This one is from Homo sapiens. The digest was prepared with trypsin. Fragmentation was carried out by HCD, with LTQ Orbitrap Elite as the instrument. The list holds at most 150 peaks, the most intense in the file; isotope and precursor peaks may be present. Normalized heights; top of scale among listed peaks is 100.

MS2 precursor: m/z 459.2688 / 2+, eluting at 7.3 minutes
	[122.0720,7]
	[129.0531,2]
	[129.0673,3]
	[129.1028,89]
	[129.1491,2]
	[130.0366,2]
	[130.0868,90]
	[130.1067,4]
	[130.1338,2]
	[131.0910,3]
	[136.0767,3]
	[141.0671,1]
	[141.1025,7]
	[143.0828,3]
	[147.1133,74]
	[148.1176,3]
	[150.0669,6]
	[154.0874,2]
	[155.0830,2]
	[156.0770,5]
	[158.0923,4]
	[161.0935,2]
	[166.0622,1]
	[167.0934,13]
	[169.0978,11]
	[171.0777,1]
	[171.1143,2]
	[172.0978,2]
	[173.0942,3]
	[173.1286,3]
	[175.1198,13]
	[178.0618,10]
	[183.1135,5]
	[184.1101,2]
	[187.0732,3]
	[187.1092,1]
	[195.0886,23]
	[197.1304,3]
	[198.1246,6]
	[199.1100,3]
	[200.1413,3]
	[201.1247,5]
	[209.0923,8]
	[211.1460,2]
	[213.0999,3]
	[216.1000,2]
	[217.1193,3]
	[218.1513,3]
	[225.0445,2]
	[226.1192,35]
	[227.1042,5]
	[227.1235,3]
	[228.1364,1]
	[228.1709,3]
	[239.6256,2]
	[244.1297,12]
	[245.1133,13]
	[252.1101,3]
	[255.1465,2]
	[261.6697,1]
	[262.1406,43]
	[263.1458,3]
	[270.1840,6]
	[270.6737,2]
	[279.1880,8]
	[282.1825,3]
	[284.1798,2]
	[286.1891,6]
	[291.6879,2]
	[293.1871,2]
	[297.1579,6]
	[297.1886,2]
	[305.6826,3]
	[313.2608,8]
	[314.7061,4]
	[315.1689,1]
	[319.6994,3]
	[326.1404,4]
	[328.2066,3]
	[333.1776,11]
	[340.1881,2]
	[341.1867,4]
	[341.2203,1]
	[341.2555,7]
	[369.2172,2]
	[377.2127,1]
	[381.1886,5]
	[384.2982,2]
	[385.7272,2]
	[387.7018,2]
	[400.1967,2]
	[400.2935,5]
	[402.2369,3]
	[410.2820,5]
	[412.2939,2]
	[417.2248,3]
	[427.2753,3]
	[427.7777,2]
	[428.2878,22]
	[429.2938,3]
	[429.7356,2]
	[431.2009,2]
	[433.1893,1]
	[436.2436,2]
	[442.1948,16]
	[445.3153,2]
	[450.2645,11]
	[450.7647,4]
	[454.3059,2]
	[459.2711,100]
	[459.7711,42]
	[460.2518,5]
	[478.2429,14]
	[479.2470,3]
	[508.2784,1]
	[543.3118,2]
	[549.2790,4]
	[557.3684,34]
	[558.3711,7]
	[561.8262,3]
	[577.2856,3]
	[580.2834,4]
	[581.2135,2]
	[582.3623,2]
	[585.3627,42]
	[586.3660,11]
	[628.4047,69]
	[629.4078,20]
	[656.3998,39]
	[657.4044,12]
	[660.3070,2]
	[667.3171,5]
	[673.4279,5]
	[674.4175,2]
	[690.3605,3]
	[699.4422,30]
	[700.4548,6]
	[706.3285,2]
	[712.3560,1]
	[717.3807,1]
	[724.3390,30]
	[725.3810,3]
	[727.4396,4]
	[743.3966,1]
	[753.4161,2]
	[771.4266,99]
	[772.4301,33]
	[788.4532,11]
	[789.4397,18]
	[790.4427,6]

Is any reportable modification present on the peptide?
Modifications to report: none.

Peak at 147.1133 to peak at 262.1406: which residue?
Measured gap 115.0273 versus residue mass 115.0269: a match to aspartate (D).

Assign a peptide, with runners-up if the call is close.
KVLDLSDK, probability 95%

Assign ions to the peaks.
- y1-H2O, 129.1028
- y1-NH3, 130.0868
- y1-NH3 iso1, 131.0910
- y1, 147.1133
- y1 iso1, 148.1176
- b2-NH3, 211.1460
- b2, 228.1709
- y2-H2O, 244.1297
- y2-NH3, 245.1133
- y2, 262.1406
- y2 iso1, 263.1458
- a3, 313.2608
- b6-H2O++, 319.6994
- b3, 341.2555
- b7-H2O++, 377.2127
- precursor-H2O++, 450.2645
- precursor-H2O++ iso1, 450.7647
- precursor++, 459.2711
- precursor++ iso1, 459.7711
- y5, 577.2856
- a6, 628.4047
- a6 iso1, 629.4078
- b6, 656.3998
- b6 iso1, 657.4044
- b7-H2O, 753.4161
- b7, 771.4266
- b7 iso1, 772.4301
- y7, 789.4397
- y7 iso1, 790.4427

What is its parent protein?
WD repeat-containing protein 72 (WDR72, Q3MJ13), residues 866 to 873.

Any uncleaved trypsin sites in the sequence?
The peptide has 1, after K1.

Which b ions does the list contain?
b2, b3, b6 and b7.